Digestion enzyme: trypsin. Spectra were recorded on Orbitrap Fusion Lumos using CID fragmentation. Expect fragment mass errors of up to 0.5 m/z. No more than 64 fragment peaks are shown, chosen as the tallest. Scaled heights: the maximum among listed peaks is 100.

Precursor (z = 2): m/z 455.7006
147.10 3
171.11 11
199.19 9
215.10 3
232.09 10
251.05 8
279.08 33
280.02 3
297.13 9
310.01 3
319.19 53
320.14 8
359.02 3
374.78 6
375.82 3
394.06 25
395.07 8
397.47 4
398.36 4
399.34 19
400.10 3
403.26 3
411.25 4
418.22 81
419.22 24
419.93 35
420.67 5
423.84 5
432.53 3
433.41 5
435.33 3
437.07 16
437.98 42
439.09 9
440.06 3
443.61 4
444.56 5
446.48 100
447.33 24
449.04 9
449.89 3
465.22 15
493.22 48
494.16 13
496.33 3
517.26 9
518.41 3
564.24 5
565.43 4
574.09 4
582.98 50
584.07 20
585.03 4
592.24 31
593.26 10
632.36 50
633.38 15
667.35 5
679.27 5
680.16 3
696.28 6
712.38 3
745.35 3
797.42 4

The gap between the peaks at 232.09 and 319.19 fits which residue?
The step is 87.10; serine (S) has residue mass 87.03 and matches it.

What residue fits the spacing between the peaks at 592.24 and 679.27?
The peaks are 87.03 apart, matching serine (S) with residue mass 87.03.

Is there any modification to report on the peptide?
Yes, the peptide carries dioxidation on M2.

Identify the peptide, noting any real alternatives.
DM[Dioxidation]DVVSGR (good, 90%)

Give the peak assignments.
y2-NH3 = 215.10 | y2 = 232.09 | a2 = 251.05 | b2 = 279.08 | y3 = 319.19 | b3 = 394.06 | b3 M+1 = 395.07 | y4 = 418.22 | y4 M+1 = 419.22 | precursor-H2O²⁺ = 446.48 | a4 = 465.22 | b4 = 493.22 | b4 M+1 = 494.16 | y5 = 517.26 | y5 M+1 = 518.41 | a5 = 564.24 | b5 = 592.24 | b5 M+1 = 593.26 | y6 = 632.36 | y6 M+1 = 633.38 | b6 = 679.27

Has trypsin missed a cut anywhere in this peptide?
None present.